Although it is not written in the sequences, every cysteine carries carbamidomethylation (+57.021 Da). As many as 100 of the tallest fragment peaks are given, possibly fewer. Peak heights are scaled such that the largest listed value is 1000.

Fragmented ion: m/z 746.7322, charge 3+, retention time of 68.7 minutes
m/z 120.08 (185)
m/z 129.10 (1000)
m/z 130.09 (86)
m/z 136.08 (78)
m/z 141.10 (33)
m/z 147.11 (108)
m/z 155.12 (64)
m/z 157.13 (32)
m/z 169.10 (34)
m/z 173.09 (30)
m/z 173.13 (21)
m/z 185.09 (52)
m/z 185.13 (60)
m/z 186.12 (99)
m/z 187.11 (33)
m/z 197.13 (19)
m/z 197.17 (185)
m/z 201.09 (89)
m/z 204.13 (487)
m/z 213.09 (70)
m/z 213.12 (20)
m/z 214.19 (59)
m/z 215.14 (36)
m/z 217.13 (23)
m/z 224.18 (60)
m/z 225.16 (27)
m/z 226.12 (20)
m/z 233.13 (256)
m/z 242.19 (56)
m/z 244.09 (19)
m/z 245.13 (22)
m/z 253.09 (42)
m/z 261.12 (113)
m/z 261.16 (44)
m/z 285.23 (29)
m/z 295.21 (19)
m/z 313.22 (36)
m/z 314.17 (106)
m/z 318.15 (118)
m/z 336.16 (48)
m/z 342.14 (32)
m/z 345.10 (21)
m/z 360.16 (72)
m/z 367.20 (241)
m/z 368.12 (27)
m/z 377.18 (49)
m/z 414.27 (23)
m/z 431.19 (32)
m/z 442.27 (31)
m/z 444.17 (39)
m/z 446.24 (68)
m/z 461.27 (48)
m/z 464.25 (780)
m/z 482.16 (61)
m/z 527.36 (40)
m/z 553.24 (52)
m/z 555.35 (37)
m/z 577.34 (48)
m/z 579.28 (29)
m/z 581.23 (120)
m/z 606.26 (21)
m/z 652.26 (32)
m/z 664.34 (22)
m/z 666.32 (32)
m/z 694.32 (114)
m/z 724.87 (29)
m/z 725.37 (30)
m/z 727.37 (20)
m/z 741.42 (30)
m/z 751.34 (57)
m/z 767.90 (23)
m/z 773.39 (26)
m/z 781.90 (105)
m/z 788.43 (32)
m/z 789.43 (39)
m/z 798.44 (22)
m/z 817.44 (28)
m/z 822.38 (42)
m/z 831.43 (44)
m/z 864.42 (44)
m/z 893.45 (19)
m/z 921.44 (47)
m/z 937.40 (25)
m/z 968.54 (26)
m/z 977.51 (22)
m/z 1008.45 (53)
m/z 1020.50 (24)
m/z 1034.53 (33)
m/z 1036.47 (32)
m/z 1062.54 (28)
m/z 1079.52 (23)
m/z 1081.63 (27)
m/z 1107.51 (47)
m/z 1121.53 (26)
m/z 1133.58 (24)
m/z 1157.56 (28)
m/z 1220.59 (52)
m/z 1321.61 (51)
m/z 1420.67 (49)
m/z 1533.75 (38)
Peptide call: KIAEIADGLGIHDDNVIPYGK
How sure: 0.99
Other possibilities: -
PTMs: none
Calculated mass: 2237.1692 Da
Precursor mass error: +2.5 ppm
Matched intensity: 59%
Bond coverage: 17 of 20
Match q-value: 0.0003
Protein's organism: Treponema denticola
Measured neutral mass: 2237.175 Da
Order not shown by the fragments: K1-I2, A6-D7
Ion assignments: 147.11: y1; 204.13: y2; 367.20: y3; 464.25: y4; 577.34: y5; 1020.50: y9; 1157.56: y10; 579.28: y10^2; 664.34: y12^2; 242.19: b2; 313.22: b3; 442.27: b4; 555.35: b5; 741.42: b7; 798.44: b8; 968.54: b10; 1081.63: b11; 724.87: b14^2; 781.90: b15^2; 831.43: b16^2; 129.10: y1-18; 130.09: y1-17; 186.12: y2-18; 187.11: y2-17; 446.24: y4-18; 224.18: b2-18; 225.16: b2-17; 295.21: b3-18; 213.12: b4-17^2; 214.19: a2; 285.23: a3; 414.27: a4; 527.36: a5; 244.09: int(ADG); 314.17: int(IAE); 318.15: int(PYG); 345.10: int(DDN); 368.12: int(HDD); 444.17: int(DDNV); 482.16: int(HDDN); 136.08: imm. Y; 725.37: b14^2 M+1

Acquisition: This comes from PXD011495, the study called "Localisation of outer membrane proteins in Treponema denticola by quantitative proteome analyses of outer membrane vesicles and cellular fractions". The sample analysed here came from Treponema denticola ATCC 35405. Conditions of this sample: strain: ATCC 35405. The digesting enzyme was trypsin. Fragmentation was carried out by HCD, with Q Exactive as the instrument.